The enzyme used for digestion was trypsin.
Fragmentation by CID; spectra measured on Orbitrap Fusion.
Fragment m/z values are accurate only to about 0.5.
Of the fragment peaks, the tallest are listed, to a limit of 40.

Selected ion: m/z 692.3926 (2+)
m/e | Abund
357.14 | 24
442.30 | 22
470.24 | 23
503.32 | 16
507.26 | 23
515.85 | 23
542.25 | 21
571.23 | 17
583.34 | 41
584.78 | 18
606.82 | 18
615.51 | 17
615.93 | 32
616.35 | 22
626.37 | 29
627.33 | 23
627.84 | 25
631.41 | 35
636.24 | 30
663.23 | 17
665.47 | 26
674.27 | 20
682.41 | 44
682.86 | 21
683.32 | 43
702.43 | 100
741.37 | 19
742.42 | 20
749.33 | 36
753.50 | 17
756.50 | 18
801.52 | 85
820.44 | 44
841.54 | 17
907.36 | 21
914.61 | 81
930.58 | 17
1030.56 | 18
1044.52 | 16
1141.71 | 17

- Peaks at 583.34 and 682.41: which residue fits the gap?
  The interval measures 99.07 and matches valine (V), residue mass 99.07.

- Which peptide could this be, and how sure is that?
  {"LENILVAQDGALK": 0.99}

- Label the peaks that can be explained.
  702.43,y7
801.52,y8
914.61,y9
682.41,b6
583.34,b5
631.41,y6
636.24,y12(2+)
665.47,b6-17
357.14,b3
470.24,b4
442.30,a4
1141.71,y11
753.50,b7
503.32,y5

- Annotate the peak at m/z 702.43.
  m/z 702.43 is identified as y7, representing the last 7 residues (AQDGALK), charge 1+.

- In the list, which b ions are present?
  b3, b4, b5, b6 and b7.